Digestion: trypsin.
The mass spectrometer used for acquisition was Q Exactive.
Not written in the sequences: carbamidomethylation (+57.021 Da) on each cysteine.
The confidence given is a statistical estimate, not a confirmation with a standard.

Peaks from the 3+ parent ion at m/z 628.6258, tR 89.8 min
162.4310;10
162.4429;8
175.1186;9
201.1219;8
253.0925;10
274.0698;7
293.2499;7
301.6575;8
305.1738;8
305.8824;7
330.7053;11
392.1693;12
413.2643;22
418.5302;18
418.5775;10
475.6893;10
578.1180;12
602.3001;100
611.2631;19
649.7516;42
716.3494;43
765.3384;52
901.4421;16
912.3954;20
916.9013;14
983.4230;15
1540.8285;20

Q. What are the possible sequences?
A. DHINMPGFAGQNPLCGR, very high

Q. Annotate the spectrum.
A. 175.12 y1+, 392.17 y3+, 602.30 y5+, 301.66 y5++, 716.35 y6+, 901.44 y8+, 253.09 b2+, 611.26 b5+, 765.34 b7+, 912.40 b8+, 983.42 b9+